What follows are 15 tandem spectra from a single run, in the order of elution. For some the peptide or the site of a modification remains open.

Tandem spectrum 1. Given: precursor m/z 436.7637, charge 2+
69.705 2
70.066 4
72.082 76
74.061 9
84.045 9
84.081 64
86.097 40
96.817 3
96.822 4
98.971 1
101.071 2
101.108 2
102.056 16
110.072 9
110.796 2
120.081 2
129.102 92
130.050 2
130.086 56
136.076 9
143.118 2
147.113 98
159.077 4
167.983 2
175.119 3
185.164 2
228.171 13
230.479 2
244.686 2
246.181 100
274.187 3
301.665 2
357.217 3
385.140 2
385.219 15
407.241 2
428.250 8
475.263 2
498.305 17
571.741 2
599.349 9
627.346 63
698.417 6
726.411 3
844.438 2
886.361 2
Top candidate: not identified

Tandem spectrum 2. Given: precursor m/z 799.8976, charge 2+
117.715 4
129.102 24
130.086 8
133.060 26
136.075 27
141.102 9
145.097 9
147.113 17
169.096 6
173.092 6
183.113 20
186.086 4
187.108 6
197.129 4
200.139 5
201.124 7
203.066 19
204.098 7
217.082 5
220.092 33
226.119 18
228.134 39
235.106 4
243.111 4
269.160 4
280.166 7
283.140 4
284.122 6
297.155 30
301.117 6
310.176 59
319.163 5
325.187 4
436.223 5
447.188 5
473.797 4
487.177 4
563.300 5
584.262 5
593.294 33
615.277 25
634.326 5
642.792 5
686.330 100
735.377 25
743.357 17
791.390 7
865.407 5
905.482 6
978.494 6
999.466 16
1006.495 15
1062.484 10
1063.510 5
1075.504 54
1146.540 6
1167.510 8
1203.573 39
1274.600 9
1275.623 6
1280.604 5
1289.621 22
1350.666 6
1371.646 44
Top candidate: INPAGAPTYVPGEYK, carrying a sodium ion in place of a proton (+21.982 Da) at an undetermined site
P(correct): 0.90
Runners-up: none
What each peak is:
* 147.113 = y1
* 310.176 = y2
* 615.277 = y5
* 1075.504 = y9
* 1146.540 = y10
* 1203.573 = y11
* 1274.600 = y12
* 1371.646 = y13
* 686.330 = y13^2+
* 743.357 = y14^2+
* 228.134 = b2
* 325.187 = b3
* 1289.621 = b13
* 129.102 = y1-H2O
* 130.086 = y1-NH3
* 436.223 = b5-NH3
* 200.139 = a2
* 791.390 = prec-NH3^2+
* 141.102 = internal-PA-CO
* 169.096 = internal-PA
* 197.129 = internal-VP
* 226.119 = internal-PAG
* 283.140 = internal-NPA
* 297.155 = internal-PAGA
* 136.075 = imm Y

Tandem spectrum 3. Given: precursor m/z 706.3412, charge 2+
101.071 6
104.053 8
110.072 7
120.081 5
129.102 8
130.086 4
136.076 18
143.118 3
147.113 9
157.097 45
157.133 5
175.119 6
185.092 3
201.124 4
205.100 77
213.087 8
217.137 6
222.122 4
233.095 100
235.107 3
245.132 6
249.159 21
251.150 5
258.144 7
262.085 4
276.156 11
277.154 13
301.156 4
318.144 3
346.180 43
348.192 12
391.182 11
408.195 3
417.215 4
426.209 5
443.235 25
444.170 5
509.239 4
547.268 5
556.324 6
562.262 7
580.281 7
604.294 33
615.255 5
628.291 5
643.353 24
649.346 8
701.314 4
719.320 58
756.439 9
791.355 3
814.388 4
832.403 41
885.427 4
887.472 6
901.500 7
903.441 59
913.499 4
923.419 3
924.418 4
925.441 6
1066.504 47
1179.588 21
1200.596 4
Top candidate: TMLYAIN(+0.98)GGVDEK
P(correct): 0.99
Runners-up: none
Explained intensity: 77%; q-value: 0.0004; Order taken from the database: T1-M2, G9-V10
What each peak is:
* 147.113 = y1
* 276.156 = y2
* 391.182 = y3
* 547.268 = y5
* 604.294 = y6
* 719.320 = y7
* 832.403 = y8
* 903.441 = y9
* 1066.504 = y10
* 1179.588 = y11
* 233.095 = b2
* 346.180 = b3
* 509.239 = b4
* 580.281 = b5
* 129.102 = y1-H2O
* 130.086 = y1-NH3
* 258.144 = y2-H2O
* 701.314 = y7-H2O
* 814.388 = y8-H2O
* 408.195 = y8-NH3^2+
* 885.427 = y9-H2O
* 205.100 = a2
* 157.097 = internal-GV
* 217.137 = internal-ML-CO
* 235.107 = internal-YA
* 245.132 = internal-ML
* 249.159 = internal-LY-CO
* 277.154 = internal-LY
* 348.192 = internal-LYA
* 104.053 = imm M
* 136.076 = imm Y

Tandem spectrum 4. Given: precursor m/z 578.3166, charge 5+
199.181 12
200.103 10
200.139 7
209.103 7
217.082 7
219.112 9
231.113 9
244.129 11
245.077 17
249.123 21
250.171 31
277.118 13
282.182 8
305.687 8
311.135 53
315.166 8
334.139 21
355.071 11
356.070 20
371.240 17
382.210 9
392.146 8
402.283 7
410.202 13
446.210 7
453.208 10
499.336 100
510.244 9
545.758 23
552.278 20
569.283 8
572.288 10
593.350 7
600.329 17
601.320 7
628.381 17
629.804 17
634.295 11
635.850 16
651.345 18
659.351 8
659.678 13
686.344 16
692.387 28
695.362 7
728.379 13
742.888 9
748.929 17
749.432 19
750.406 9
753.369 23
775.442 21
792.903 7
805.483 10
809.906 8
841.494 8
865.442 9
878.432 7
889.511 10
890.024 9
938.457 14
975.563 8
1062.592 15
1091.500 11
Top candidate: QAQVVMHDQAPALIIAHSTVFEPVRK at M+2
P(correct): 0.99
Runners-up: none
Explained intensity: 59%; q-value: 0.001; Order taken from the database: Q1-A2, Q3-A10, P11-A12, T19-V20, V24-K26
What each peak is:
* 402.283 = y3
* 499.336 = y4
* 250.171 = y4^2+
* 628.381 = y5
* 775.442 = y6
* 975.563 = y8
* 1062.592 = y9
* 600.329 = y10^2+
* 635.850 = y11^2+
* 692.387 = y12^2+
* 748.929 = y13^2+
* 805.483 = y14^2+
* 889.511 = y16^2+
* 593.350 = y16^3+
* 200.103 = b2
* 305.687 = y5-H2O^2+
* 311.135 = b3-NH3
* 410.202 = b4-NH3
* 446.210 = b8-H2O^2+
* 510.244 = b9-H2O^2+
* 1091.500 = b10-NH3
* 545.758 = b10-H2O^2+
* 629.804 = b12-H2O^2+
* 686.344 = b13-H2O^2+
* 742.888 = b14-H2O^2+
* 209.103 = internal-AH
* 249.123 = internal-FE-CO
* 277.118 = internal-FE
* 282.182 = internal-PAL
* 749.432 = y13^2+ isotope

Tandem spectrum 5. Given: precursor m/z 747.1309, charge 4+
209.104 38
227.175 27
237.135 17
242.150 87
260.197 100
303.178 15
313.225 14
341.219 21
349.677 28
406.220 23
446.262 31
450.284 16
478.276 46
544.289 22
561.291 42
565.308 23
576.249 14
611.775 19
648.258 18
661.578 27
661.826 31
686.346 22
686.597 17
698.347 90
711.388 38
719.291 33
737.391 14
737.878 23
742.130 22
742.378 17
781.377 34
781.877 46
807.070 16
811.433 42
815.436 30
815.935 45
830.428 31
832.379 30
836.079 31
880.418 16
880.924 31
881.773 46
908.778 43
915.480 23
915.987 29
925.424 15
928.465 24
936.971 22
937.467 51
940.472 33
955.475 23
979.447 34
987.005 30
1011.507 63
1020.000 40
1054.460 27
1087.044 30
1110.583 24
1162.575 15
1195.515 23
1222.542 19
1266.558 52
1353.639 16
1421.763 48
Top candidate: AAVVHSGGMDEVSLHAPTIVAELHDGEIK at M+3
P(correct): 0.99
Runners-up: none
Explained intensity: 65%; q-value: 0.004; Order taken from the database: A1-V3, G7-M9, S13-L14, H15-A16, P17-T18, G26-E27, I28-K29
What each peak is:
* 260.197 = y2
* 446.262 = y4
* 561.291 = y5
* 698.347 = y6
* 349.677 = y6^2+
* 811.433 = y7
* 406.220 = y7^2+
* 940.472 = y8
* 1011.507 = y9
* 1110.583 = y10
* 1421.763 = y13
* 711.388 = y13^2+
* 815.436 = y15^2+
* 915.480 = y17^2+
* 1087.044 = y20^2+
* 242.150 = b3
* 341.219 = b4
* 478.276 = b5
* 565.308 = b6
* 925.424 = b10
* 1054.460 = b11
* 1353.639 = b14
* 781.377 = b16^2+
* 880.418 = b18^2+
* 936.971 = b19^2+
* 1222.542 = b13-H2O
* 611.775 = b13-H2O^2+
* 313.225 = a4
* 450.284 = a5
* 742.130 = prec-NH3^4+
* 209.104 = internal-HA
* 237.135 = internal-VH
* 742.378 = prec-NH3^4+ isotope
* 781.877 = b16^2+ isotope
* 815.935 = y15^2+ isotope
* 880.924 = b18^2+ isotope
* 915.987 = y17^2+ isotope
* 937.467 = b19^2+ isotope

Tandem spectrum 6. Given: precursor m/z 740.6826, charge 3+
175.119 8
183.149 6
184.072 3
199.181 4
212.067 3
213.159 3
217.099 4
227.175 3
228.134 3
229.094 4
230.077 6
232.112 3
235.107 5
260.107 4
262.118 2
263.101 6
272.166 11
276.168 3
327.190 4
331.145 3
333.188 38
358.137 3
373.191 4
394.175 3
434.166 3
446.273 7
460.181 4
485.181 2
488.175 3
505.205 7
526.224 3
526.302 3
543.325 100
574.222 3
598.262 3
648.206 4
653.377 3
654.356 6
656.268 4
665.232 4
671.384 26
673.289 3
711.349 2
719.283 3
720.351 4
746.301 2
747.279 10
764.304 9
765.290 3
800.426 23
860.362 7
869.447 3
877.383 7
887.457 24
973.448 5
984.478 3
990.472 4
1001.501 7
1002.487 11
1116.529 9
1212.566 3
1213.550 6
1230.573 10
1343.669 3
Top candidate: FDGNAC(+57.02)VLLNN(+0.98)NSEQPIGTR
P(correct): 0.55
Runners-up: FDGNAC(+57.02)VLLNNN(+0.98)SEQPIGTR [0.40]
The peaks do not settle the modification site.
What each peak is under the best match:
* 175.119 = y1
* 276.168 = y2
* 333.188 = y3
* 446.273 = y4
* 543.325 = y5
* 272.166 = y5^2+
* 671.384 = y6
* 800.426 = y7
* 887.457 = y8
* 1001.501 = y9
* 1116.529 = y10
* 1230.573 = y11
* 263.101 = b2
* 434.166 = b4
* 505.205 = b5
* 665.232 = b6
* 764.304 = b7
* 877.383 = b8
* 990.472 = b9
* 526.302 = y5-NH3
* 653.377 = y6-H2O
* 654.356 = y6-NH3
* 327.190 = y6-H2O^2+
* 869.447 = y8-H2O
* 984.478 = y9-NH3
* 1212.566 = y11-H2O
* 1213.550 = y11-NH3
* 488.175 = b5-NH3
* 648.206 = b6-NH3
* 747.279 = b7-NH3
* 860.362 = b8-NH3
* 973.448 = b9-NH3
* 235.107 = a2
* 199.181 = internal-LL-CO
* 213.159 = internal-VL
* 227.175 = internal-LL
* 228.134 = internal-LN
* 230.077 = internal-NN(+0.98)
* 232.112 = internal-C(+57.02)V-CO
* 260.107 = internal-C(+57.02)V
* 331.145 = internal-AC(+57.02)V
* 358.137 = internal-DGNA
* 373.191 = internal-C(+57.02)VL

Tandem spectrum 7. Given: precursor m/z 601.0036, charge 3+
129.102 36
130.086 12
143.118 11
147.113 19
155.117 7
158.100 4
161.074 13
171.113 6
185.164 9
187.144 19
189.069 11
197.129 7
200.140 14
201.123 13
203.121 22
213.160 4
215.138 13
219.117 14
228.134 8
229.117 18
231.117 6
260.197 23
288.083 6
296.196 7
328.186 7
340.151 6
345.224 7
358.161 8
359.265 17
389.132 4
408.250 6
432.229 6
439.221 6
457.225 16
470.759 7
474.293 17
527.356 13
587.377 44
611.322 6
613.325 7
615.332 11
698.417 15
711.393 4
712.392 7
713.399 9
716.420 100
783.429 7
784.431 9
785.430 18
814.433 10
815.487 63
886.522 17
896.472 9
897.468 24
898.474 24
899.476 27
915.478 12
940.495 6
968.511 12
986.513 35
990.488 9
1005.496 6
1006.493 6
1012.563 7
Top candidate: AKLTLN(+0.98)GDTAVELDVLK
P(correct): 0.90
Runners-up: none
Explained intensity: 72%; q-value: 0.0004; Order taken from the database: A1-K2, L3-L5, N6-D8
What each peak is:
* 147.113 = y1
* 260.197 = y2
* 359.265 = y3
* 474.293 = y4
* 587.377 = y5
* 716.420 = y6
* 815.487 = y7
* 408.250 = y7^2+
* 886.522 = y8
* 200.140 = b2
* 527.356 = b5
* 814.433 = b8
* 915.478 = b9
* 986.513 = b10
* 129.102 = y1-H2O
* 130.086 = y1-NH3
* 296.196 = b3-NH3
* 897.468 = b9-H2O
* 968.511 = b10-H2O
* 143.118 = internal-AV-CO
* 171.113 = internal-AV
* 185.164 = internal-VL-CO
* 187.144 = internal-LT-CO
* 197.129 = internal-LT-H2O
* 201.123 = internal-LN(+0.98)-CO
* 213.160 = internal-VL
* 215.138 = internal-LT
* 229.117 = internal-LN(+0.98)
* 288.083 = internal-N(+0.98)GD
* 328.186 = internal-LDV
* 340.151 = internal-ELD-H2O
* 358.161 = internal-ELD
* 389.132 = internal-N(+0.98)GDT
* 898.474 = b9-H2O isotope
* 899.476 = b9-H2O 2nd isotope

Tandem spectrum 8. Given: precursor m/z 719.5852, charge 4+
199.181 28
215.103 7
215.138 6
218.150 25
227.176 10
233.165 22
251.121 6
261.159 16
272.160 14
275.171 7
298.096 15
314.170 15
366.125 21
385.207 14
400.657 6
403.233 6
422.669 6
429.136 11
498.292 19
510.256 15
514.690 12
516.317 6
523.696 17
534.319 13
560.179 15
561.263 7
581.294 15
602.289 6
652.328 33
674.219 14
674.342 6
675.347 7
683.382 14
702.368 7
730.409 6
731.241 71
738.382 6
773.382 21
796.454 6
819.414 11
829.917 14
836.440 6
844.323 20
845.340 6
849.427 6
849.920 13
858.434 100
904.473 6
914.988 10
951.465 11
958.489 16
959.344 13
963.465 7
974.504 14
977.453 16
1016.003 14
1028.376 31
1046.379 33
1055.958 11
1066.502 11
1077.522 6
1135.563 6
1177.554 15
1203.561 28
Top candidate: HC(+57.02)MMNGLDSIGLTLQHDDAIAAYEAK at M+1
P(correct): 0.99
Runners-up: none
Explained intensity: 67%; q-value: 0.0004; Order taken from the database: H1-C2, T13-Q15, A19-I20, Y23-E24, A25-K26
What each peak is:
* 218.150 = y2
* 510.256 = y4
* 581.294 = y5
* 652.328 = y6
* 836.440 = y8
* 951.465 = y9
* 1066.502 = y10
* 1203.561 = y11
* 602.289 = y11^2+
* 773.382 = y14^2+
* 829.917 = y15^2+
* 858.434 = y16^2+
* 914.988 = y17^2+
* 958.489 = y18^2+
* 1016.003 = y19^2+
* 298.096 = b2
* 429.136 = b3
* 560.179 = b4
* 674.219 = b5
* 731.241 = b6
* 366.125 = b6^2+
* 844.323 = b7
* 422.669 = b7^2+
* 959.344 = b8
* 1046.379 = b9
* 523.696 = b9^2+
* 819.414 = y8-NH3
* 849.427 = y16-H2O^2+
* 849.920 = y16-NH3^2+
* 1028.376 = b9-H2O
* 514.690 = b9-H2O^2+
* 215.138 = internal-LT
* 272.160 = internal-GLT

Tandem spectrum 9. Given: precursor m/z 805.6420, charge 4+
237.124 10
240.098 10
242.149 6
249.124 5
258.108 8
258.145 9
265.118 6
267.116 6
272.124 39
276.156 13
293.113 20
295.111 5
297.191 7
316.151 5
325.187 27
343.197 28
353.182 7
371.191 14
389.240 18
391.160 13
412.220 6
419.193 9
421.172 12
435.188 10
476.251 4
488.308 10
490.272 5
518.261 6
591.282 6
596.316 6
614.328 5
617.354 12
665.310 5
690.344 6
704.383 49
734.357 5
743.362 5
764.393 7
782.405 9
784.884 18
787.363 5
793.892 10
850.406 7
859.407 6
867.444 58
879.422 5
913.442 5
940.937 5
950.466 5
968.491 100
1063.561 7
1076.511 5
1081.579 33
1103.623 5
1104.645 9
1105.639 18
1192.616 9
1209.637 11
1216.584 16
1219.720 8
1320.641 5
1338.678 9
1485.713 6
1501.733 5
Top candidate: VDGVFTADPAKDPTATMYEQLTYSEVLEK at M+1
P(correct): 0.99
Runners-up: none
Explained intensity: 81%; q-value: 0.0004; Order taken from the database: V1-G3, T6-A7, D8-D12, P13-A15, E28-K29
What each peak is:
* 276.156 = y2
* 389.240 = y3
* 488.308 = y4
* 617.354 = y5
* 704.383 = y6
* 867.444 = y7
* 968.491 = y8
* 1081.579 = y9
* 1209.637 = y10
* 1338.678 = y11
* 1501.733 = y12
* 272.124 = b3
* 371.191 = b4
* 518.261 = b5
* 690.344 = b7
* 1216.584 = b12
* 1485.713 = b15
* 743.362 = b15^2+
* 793.892 = b16^2+
* 859.407 = b17^2+
* 940.937 = b18^2+
* 258.145 = y2-H2O
* 1063.561 = y9-H2O
* 1192.616 = y10-NH3
* 596.316 = y10-H2O^2+
* 353.182 = b4-H2O
* 787.363 = b8-H2O
* 734.357 = b15-H2O^2+
* 784.884 = b16-H2O^2+
* 343.197 = a4
* 237.124 = internal-TY-CO
* 240.098 = internal-EQ-H2O
* 242.149 = internal-QL
* 249.124 = internal-FT
* 258.108 = internal-EQ
* 265.118 = internal-TY
* 267.116 = internal-MY-CO
* 293.113 = internal-YE
* 295.111 = internal-MY
* 297.191 = internal-PAK
* 316.151 = internal-SEV
* 412.220 = internal-DPAK
* 419.193 = internal-DGVF
* 421.172 = internal-YEQ
* 435.188 = internal-FTAD

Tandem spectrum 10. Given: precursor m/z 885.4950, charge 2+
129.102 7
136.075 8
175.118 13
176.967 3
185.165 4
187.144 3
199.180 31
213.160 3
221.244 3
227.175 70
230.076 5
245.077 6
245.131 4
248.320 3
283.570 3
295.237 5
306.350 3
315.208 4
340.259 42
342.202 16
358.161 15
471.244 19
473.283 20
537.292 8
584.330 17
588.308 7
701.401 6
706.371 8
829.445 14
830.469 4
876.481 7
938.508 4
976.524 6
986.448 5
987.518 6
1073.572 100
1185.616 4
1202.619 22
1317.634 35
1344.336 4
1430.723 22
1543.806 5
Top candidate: ILLLDEPFGALDAQVR
P(correct): 0.99
Runners-up: none
Explained intensity: 81%; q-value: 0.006; Peptide ends: one end was not made by the enzyme; Order taken from the database: G9-A10, A13-V15
What each peak is:
* 175.118 = y1
* 473.283 = y4
* 588.308 = y5
* 701.401 = y6
* 829.445 = y8
* 976.524 = y9
* 1073.572 = y10
* 537.292 = y10^2+
* 1202.619 = y11
* 1317.634 = y12
* 1430.723 = y13
* 1543.806 = y14
* 227.175 = b2
* 340.259 = b3
* 199.180 = a2
* 876.481 = prec-H2O^2+
* 245.077 = internal-DE
* 342.202 = internal-LLD
* 358.161 = internal-LDE
* 471.244 = internal-LLDE

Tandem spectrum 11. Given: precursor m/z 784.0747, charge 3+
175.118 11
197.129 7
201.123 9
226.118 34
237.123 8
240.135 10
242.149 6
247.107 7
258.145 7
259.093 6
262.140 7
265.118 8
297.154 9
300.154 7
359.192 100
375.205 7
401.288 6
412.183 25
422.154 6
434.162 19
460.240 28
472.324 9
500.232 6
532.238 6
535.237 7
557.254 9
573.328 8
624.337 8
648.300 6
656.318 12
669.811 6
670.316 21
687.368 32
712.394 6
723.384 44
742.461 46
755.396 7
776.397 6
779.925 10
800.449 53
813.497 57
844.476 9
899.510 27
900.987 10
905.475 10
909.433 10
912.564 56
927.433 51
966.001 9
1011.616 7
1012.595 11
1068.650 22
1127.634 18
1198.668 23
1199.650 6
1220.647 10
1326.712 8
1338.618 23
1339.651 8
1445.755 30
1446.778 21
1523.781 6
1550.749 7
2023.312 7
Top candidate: unknown

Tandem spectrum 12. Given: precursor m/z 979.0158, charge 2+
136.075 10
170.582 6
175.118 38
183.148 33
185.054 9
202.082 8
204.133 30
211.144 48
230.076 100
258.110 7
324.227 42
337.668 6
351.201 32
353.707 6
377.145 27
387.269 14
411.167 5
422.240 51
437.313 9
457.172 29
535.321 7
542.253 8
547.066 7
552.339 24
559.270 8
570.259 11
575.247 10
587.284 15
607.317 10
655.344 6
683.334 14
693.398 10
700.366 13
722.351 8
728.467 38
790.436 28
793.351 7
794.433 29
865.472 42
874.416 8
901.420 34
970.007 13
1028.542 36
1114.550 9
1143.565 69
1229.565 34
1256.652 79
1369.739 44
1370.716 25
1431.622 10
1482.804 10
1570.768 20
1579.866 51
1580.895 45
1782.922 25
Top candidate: DNFPLLLDYATSAIAFGK at M+1
P(correct): 0.90
Runners-up: none
Explained intensity: 69%; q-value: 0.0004; Order taken from the database: D1-N2, S12-A13, G17-K18
What each peak is:
* 204.133 = y2
* 351.201 = y3
* 422.240 = y4
* 535.321 = y5
* 693.398 = y7
* 794.433 = y8
* 865.472 = y9
* 1028.542 = y10
* 1143.565 = y11
* 1256.652 = y12
* 1369.739 = y13
* 1482.804 = y14
* 1579.866 = y15
* 790.436 = y15^2+
* 230.076 = b2
* 377.145 = b3
* 587.284 = b5
* 700.366 = b6
* 457.172 = b4-NH3
* 570.259 = b5-NH3
* 683.334 = b6-NH3
* 202.082 = a2
* 970.007 = prec-NH3^2+
* 183.148 = internal-PL-CO
* 211.144 = internal-PL
* 324.227 = internal-PLL
* 437.313 = internal-PLLL
* 552.339 = internal-PLLLD
* 136.075 = imm Y

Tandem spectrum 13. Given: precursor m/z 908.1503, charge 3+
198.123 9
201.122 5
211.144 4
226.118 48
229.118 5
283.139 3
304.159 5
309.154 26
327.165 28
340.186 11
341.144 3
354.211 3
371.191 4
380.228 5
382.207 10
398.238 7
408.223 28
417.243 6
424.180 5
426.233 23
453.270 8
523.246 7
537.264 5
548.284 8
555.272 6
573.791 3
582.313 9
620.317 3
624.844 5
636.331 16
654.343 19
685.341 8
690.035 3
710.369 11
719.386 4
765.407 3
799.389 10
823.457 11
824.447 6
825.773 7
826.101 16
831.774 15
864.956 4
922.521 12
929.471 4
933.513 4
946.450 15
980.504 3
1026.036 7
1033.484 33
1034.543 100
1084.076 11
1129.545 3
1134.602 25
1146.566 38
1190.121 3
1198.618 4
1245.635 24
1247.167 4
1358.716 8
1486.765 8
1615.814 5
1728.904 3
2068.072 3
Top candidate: LDPQTVPIELEQLVLSFNHMIER at M+1
P(correct): 0.99
Runners-up: none
Explained intensity: 80%; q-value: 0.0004; Order taken from the database: L1-D2, P7-I8, E22-R23
What each peak is:
* 304.159 = y2
* 417.243 = y3
* 548.284 = y4
* 685.341 = y5
* 799.389 = y6
* 946.450 = y7
* 1033.484 = y8
* 1146.566 = y9
* 573.791 = y9^2+
* 1245.635 = y10
* 1358.716 = y11
* 1486.765 = y12
* 1615.814 = y13
* 1728.904 = y14
* 864.956 = y14^2+
* 929.471 = y15^2+
* 2068.072 = y17
* 1034.543 = y17^2+
* 1084.076 = y18^2+
* 1134.602 = y19^2+
* 1198.618 = y20^2+
* 1247.167 = y21^2+
* 831.774 = y21^3+
* 229.118 = b2
* 555.272 = b5
* 654.343 = b6
* 1129.545 = y9-NH3
* 1026.036 = y17-NH3^2+
* 1190.121 = y20-NH3^2+
* 537.264 = b5-H2O
* 636.331 = b6-H2O
* 201.122 = a2
* 198.123 = internal-PQ-CO
* 211.144 = internal-PI
* 226.118 = internal-PQ
* 309.154 = internal-PQT-H2O
* 327.165 = internal-PQT
* 340.186 = internal-PIE
* 341.144 = internal-DPQ
* 371.191 = internal-LEQ
* 426.233 = internal-PQTV
* 453.270 = internal-PIEL
* 582.313 = internal-PIELE
* 710.369 = internal-PIELEQ

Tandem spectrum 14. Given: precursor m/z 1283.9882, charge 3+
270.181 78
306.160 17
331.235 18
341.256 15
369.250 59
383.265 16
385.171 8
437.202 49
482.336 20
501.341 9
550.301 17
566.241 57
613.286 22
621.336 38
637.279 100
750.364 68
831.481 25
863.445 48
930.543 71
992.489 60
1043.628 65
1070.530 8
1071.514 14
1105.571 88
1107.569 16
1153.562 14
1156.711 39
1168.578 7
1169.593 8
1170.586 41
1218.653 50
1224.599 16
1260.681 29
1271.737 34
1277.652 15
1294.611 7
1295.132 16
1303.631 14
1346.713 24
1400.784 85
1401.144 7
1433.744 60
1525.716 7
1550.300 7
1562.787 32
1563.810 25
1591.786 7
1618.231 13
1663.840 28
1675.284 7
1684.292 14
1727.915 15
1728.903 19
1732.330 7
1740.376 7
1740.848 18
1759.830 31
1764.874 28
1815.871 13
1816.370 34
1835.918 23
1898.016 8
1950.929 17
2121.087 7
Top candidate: ALLHDAPLVLLDEPTEGLDATTESQILELLAEMMR at M+2
P(correct): 0.90
Runners-up: none
Explained intensity: 67%; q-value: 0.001; Order taken from the database: A1-D5, P7-L8, P14-E16, G17-L18, M34-R35
What each peak is:
* 306.160 = y2
* 437.202 = y3
* 566.241 = y4
* 637.279 = y5
* 750.364 = y6
* 863.445 = y7
* 992.489 = y8
* 1105.571 = y9
* 1218.653 = y10
* 1346.713 = y11
* 1433.744 = y12
* 1562.787 = y13
* 1663.840 = y14
* 1764.874 = y15
* 1835.918 = y16
* 1950.929 = y17
* 2121.087 = y19
* 1224.599 = y22^2+
* 550.301 = b5
* 621.336 = b6
* 831.481 = b8
* 930.543 = b9
* 1043.628 = b10
* 1156.711 = b11
* 1271.737 = b12
* 1400.784 = b13
* 1727.915 = b16
* 1898.016 = b18
* 1277.652 = prec-NH3^3+
* 385.171 = internal-PTEG
* 613.286 = internal-PTEGLD

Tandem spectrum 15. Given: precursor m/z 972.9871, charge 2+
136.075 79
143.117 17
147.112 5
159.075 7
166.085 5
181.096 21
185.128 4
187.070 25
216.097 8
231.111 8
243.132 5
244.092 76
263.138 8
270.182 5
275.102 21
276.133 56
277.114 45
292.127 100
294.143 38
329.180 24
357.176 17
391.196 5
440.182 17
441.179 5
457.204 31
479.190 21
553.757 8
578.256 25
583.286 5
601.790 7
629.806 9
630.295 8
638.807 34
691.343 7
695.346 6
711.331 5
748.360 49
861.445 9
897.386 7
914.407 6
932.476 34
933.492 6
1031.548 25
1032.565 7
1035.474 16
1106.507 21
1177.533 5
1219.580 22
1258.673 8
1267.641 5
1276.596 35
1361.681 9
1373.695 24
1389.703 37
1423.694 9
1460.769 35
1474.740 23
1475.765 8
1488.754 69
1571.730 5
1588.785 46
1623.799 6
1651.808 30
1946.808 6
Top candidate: unassigned

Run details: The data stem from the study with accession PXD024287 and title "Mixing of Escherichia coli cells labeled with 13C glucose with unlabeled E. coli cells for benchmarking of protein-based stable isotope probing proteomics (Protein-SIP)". The sample originates from Escherichia coli. Sample details: strain: K-12; material: cell pellet; medium: M9 minimal medium with glucose. Digestion: trypsin. MS instrument: Q Exactive Plus | fragmentation: HCD.